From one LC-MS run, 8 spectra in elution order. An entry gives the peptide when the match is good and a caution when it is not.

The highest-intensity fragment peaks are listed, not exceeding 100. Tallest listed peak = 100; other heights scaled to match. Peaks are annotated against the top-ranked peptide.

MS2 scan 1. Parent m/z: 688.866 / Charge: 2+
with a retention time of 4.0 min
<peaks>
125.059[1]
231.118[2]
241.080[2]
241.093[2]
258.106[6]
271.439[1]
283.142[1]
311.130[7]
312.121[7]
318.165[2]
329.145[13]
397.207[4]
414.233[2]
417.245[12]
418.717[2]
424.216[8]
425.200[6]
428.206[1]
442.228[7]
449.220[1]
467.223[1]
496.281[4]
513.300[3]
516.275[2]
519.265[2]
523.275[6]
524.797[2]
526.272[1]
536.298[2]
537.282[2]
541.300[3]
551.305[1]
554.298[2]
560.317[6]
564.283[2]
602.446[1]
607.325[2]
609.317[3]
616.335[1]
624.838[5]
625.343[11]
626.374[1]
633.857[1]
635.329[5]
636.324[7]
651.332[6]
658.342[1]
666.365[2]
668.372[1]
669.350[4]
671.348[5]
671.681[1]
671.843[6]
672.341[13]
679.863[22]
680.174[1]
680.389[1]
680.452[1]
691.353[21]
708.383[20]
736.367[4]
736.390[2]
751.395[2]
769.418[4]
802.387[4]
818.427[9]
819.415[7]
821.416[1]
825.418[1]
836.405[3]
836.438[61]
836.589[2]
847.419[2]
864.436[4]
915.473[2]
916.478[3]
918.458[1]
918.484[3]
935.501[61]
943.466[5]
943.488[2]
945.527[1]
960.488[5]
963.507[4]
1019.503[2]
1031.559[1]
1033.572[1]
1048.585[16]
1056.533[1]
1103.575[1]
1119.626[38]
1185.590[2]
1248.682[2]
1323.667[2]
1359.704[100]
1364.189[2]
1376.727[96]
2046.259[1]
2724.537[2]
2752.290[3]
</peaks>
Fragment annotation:
ion	m/z
y4	607.325
y5	708.383
y6	836.438
y6++	418.717
b3	428.206
b4	541.300
b5	669.350
b8++	537.282
y5-NH3	691.353
y6-H2O	818.427
y6-NH3	819.415
b4-H2O	523.275
b5-H2O	651.332
b8-NH3	1056.533
b9-NH3	1185.590
a4	513.300
precursor-H2O++	679.863
Suggested sequence: [Carbamidomethyl]-IQEIQTFRER - 45%

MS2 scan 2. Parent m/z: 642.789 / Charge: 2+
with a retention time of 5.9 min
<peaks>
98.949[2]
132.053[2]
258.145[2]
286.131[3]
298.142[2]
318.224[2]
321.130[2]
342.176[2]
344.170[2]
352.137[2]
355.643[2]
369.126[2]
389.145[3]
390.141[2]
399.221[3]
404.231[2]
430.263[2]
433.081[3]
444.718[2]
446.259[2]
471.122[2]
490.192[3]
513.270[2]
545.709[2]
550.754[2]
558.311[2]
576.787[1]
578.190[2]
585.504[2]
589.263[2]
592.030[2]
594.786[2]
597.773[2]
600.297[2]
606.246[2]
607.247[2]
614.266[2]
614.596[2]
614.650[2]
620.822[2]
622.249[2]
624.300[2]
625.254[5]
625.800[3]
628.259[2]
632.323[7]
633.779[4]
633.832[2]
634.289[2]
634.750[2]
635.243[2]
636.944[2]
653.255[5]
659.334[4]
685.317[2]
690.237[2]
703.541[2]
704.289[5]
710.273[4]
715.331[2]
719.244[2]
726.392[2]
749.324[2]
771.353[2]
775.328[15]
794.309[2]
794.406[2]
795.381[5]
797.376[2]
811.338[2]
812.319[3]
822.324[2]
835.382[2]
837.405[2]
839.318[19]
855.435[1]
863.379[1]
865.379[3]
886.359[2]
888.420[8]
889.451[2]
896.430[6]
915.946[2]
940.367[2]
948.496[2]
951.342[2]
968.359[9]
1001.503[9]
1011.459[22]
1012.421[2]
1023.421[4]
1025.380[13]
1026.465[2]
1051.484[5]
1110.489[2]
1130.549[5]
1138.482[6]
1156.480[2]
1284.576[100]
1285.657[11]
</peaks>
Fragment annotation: no ion series assigned
Suggested sequence: no reliable match

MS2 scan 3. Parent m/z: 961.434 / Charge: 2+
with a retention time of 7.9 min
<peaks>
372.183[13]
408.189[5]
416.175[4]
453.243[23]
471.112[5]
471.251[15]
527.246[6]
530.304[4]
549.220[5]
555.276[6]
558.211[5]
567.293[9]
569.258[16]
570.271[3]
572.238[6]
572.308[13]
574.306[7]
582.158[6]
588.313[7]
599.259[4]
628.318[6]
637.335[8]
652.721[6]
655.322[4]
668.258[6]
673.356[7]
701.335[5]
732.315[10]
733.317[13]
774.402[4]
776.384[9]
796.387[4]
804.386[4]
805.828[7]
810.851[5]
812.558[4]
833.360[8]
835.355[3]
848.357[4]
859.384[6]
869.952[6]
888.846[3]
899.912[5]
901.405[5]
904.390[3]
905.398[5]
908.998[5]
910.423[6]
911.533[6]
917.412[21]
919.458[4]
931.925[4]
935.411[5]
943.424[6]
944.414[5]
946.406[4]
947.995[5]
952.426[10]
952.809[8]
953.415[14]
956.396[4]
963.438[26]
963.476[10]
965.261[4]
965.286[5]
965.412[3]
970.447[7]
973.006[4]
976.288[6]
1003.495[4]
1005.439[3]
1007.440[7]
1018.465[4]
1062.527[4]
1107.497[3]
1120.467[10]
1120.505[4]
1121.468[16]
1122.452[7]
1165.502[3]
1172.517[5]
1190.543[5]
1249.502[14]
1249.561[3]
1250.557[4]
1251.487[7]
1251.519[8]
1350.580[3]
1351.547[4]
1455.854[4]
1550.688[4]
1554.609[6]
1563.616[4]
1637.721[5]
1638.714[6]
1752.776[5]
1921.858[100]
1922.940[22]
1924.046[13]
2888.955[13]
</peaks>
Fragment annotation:
ion	m/z
y4	569.258
y5	732.315
y6	833.360
y7	904.390
y8	1005.439
y9	1120.467
y10	1249.502
y11	1350.580
y13	1550.688
y14	1637.721
b3	372.183
b4	471.251
b5	572.308
b6	673.356
b8	917.412
b9	1018.465
b11	1190.543
y14-NH3++	810.851
b4-H2O	453.243
b5-NH3	555.276
precursor-H2O++	952.426
precursor	1921.858
y14 iso1	1638.714
Suggested sequence: [Carbamidomethyl]-LNSVTTEDTATYYC[Carbamidomethyl]AR - 75%

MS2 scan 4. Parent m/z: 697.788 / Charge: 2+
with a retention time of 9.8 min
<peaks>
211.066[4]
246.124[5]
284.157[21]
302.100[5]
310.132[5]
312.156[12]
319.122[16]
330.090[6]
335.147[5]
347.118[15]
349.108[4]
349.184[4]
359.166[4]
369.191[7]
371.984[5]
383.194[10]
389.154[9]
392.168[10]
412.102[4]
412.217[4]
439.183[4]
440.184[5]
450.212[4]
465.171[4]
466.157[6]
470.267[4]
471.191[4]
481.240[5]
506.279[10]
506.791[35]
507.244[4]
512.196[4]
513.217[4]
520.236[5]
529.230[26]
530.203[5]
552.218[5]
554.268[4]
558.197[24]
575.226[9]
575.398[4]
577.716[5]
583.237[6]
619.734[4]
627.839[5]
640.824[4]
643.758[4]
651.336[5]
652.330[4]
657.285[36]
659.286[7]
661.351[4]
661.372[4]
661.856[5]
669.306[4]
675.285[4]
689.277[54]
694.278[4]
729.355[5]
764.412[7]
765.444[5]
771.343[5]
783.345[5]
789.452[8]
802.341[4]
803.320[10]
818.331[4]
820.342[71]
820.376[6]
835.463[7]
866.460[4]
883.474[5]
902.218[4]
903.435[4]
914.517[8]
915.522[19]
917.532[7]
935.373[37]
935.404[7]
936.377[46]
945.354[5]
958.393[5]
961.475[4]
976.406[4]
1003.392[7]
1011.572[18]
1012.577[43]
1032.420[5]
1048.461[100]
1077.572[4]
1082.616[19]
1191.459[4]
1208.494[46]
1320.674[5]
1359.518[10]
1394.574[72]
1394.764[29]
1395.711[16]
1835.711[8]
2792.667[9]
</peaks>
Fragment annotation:
ion	m/z
y2	335.147
y3	392.168
y4	529.230
y6	657.285
y7	820.342
y8	935.373
y9	1048.461
y10	1208.494
b2	347.118
b4	575.226
b8	1003.392
y4-NH3	512.196
y5-NH3	583.237
y7-NH3	803.320
y10-NH3	1191.459
a2	319.122
precursor-NH3++	689.277
precursor	1394.574
Suggested sequence: WC[Carbamidomethyl]LDYGAHGC[Carbamidomethyl]R - 99%

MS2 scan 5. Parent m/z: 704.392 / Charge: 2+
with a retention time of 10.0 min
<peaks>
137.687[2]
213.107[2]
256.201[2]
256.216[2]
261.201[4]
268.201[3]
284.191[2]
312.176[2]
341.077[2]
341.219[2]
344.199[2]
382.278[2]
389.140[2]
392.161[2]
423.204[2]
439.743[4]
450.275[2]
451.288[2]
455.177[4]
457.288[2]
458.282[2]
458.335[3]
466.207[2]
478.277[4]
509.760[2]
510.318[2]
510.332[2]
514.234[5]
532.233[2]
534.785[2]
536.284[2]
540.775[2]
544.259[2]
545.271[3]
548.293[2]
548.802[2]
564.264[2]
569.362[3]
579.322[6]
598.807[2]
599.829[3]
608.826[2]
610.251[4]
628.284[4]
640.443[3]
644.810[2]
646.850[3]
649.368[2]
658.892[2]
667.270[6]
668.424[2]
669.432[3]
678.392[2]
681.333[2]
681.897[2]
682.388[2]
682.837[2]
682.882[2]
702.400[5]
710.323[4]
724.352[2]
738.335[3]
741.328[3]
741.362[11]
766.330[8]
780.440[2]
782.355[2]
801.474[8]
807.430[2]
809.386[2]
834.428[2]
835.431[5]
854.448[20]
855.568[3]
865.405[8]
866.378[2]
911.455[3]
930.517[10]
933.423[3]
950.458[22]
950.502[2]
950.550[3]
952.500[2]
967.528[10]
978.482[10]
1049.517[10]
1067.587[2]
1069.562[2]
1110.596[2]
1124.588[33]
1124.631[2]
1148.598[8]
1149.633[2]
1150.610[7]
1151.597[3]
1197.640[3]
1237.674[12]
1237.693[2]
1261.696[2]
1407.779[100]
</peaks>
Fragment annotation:
ion	m/z
y4	458.335
y6	702.400
y7	801.474
y8	930.517
y9	1067.587
y10	1124.588
y11	1237.674
b3	341.219
b4	478.277
b7	835.431
b8	950.458
b9	1049.517
b10	1148.598
b11	1261.696
a2	256.201
precursor	1407.779
Suggested sequence: [Carbamidomethyl]-LLGHEVEDVVIK - 85%

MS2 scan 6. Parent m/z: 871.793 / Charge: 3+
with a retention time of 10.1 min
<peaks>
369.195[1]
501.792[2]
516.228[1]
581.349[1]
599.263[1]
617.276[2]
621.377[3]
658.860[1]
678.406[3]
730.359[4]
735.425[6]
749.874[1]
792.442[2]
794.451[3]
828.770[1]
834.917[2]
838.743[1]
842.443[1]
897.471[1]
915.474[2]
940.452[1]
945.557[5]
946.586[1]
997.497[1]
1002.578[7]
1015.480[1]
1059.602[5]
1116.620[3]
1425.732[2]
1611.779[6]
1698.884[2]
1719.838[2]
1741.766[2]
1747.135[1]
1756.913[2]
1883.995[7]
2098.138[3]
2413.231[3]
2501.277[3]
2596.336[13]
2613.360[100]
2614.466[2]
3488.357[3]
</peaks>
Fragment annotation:
ion	m/z
y2	369.195
y4	581.349
y5	678.406
y6	792.442
y8	1002.578
y8++	501.792
y9	1116.620
y11++	658.860
y16	1883.995
y18	2098.138
y21	2413.231
b5	516.228
b6	617.276
b7	730.359
b15	1611.779
b6-H2O	599.263
precursor	2613.360
Suggested sequence: LSEGETIKPVENAENPLNPVIH[Carbamidomethyl]R - 65%; alternatively LSEGETIK[Carbamidomethyl]PVENAENPLNPVIHR - 10%

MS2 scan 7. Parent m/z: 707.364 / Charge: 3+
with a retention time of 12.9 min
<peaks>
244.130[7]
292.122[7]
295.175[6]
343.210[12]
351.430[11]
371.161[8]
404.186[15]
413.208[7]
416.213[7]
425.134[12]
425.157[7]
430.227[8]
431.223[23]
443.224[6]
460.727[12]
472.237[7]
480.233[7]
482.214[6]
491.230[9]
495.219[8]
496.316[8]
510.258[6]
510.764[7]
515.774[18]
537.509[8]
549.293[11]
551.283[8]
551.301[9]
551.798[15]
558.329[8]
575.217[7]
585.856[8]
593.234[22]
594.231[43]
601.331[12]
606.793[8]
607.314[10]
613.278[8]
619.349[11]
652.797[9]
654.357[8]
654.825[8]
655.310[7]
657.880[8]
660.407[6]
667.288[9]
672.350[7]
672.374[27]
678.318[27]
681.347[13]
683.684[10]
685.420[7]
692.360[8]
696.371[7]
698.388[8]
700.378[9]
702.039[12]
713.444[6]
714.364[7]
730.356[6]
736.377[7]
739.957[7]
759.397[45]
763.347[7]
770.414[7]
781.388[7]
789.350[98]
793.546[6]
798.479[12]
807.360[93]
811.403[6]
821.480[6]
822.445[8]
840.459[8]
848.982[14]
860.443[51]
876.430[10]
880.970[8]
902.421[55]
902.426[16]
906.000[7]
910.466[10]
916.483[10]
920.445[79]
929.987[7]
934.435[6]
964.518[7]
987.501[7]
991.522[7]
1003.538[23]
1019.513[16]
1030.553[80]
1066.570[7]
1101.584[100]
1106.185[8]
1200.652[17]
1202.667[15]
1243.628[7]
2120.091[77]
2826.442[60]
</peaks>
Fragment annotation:
ion	m/z
y4	430.227
y5	558.329
y6	672.374
y7	759.397
y8	860.443
y10	1030.553
y10++	515.774
y11	1101.584
y11++	551.301
y12	1200.652
y18++	906.000
b3	425.134
b5	593.234
b7	807.360
b7++	404.186
b8	920.445
b8++	460.727
b9	1019.513
b9++	510.258
b13++	681.347
b18++	929.987
b19++	987.501
y2-H2O	244.130
y4-NH3	413.208
y6-H2O	654.357
b5-H2O	575.217
b7-H2O	789.350
b8-H2O	902.426
b13-H2O++	672.350
a9	991.522
precursor	2120.091
internal LTSN	416.213
internal TSNK	431.223
b9++ iso1	510.764
Suggested sequence: H[Carbamidomethyl]DDPALTLVAGLTSNKPADK - 25%; alternatively [Carbamidomethyl]-HDDPALTLVAGLTSNKPADK - 25%; alternatively HD[Carbamidomethyl]DPALTLVAGLTSNKPADK - 15%

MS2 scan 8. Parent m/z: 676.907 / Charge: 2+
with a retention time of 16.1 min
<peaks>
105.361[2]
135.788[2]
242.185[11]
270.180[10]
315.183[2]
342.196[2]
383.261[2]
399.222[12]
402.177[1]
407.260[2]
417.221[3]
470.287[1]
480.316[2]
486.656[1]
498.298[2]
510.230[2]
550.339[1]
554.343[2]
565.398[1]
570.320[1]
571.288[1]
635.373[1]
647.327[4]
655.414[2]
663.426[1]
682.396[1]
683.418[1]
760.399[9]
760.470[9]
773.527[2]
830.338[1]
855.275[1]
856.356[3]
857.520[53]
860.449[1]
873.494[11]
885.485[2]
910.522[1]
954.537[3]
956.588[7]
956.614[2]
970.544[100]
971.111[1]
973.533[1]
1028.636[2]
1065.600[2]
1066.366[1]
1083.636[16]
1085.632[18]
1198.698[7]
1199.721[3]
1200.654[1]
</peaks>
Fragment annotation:
ion	m/z
y4	417.221
y6	647.327
y7	760.399
y8	873.494
y9	970.544
y10	1083.636
b2	270.180
b3	383.261
b4	480.316
a2	242.185
internal MVNG	402.177
Suggested sequence: [Carbamidomethyl]-VLIPIIMVNGAR - 70%

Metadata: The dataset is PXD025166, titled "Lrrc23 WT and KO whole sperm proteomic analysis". Organism(s): Mus musculus. Sperm lysed in 6 M urea, methanol-chloroform precipitation, Rapigest, DTT reduction, iodoacetamide alkylation, in-solution trypsin digestion, C18 tip cleanup; nanoLC C18 18-min gradient on timsTOF Pro, positive mode. Sample details: material: sperm; genotype: wild type; extract: urea lysate, trypsin digest. Enzyme: trypsin. Data acquired on timsTOF Pro.